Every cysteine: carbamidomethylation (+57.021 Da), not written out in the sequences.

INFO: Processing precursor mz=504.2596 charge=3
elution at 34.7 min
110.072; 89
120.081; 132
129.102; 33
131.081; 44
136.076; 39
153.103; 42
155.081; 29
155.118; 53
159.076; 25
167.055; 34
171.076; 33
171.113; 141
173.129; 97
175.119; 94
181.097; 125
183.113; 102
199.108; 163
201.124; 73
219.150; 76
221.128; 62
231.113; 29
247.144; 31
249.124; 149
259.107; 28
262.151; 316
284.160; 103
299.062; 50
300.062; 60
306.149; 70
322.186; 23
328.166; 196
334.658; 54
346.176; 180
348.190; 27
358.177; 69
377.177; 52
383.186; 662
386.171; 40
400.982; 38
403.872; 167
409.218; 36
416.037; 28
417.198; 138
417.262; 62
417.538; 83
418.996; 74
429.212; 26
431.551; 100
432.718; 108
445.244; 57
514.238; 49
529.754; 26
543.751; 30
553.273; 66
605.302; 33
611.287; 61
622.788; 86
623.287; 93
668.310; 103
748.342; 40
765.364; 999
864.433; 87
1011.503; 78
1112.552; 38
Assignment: LSTPTFVPGPHDSR [99%]
Molecular formula: C67H103N19O21; Error: -0.4 ppm; Matched intensity: 77%; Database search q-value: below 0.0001; Species: Frankia alni; Precursor neutral mass: 1509.757 Da; Residues whose order the peaks leave open: L1-S2
Ion assignments:
110.072; 89 (H immonium)
120.081; 132 (F immonium)
129.102; 33 (?)
131.081; 44 (?)
136.076; 39 (?)
153.103; 42 (?)
155.081; 29 (int(PG))
155.118; 53 (?)
159.076; 25 (?)
167.055; 34 (?)
171.076; 33 (?)
171.113; 141 (int(TP-CO))
173.129; 97 (a2)
175.119; 94 (y1)
181.097; 125 (int(TP-H2O))
183.113; 102 (b2-H2O)
199.108; 163 (int(TP))
201.124; 73 (b2)
219.150; 76 (int(FV-CO))
221.128; 62 (int(TF-CO))
231.113; 29 (int(TF-H2O))
247.144; 31 (int(FV))
249.124; 149 (int(TF))
259.107; 28 (?)
262.151; 316 (y2)
284.160; 103 (b3-H2O)
299.062; 50 (?)
300.062; 60 (?)
306.149; 70 (y5++)
322.186; 23 (?)
328.166; 196 (int(PTF-H2O))
334.658; 54 (y6++)
346.176; 180 (int(PTF))
348.190; 27 (int(TFV))
358.177; 69 (?)
377.177; 52 (y3)
383.186; 662 (y7++)
386.171; 40 (?)
400.982; 38 (?)
403.872; 167 (y11+++)
409.218; 36 (?)
416.037; 28 (?)
417.198; 138 (?)
417.262; 62 (?)
417.538; 83 (?)
418.996; 74 (?)
429.212; 26 (?)
431.551; 100 (?)
432.718; 108 (y8++)
445.244; 57 (int(PTFV))
514.238; 49 (y4)
529.754; 26 (?)
543.751; 30 (?)
553.273; 66 (?)
605.302; 33 (y11++)
611.287; 61 (y5)
622.788; 86 (?)
623.287; 93 (?)
668.310; 103 (y6)
748.342; 40 (y7-NH3)
765.364; 999 (y7)
864.433; 87 (y8)
1011.503; 78 (y9)
1112.552; 38 (y10)

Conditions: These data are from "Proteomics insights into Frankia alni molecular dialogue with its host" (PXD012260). The specimen is from Frankia alni ACN14a. Sample conditions: strain: ACN14a. The peptides result from digestion with trypsin. The peptides were measured on Q Exactive.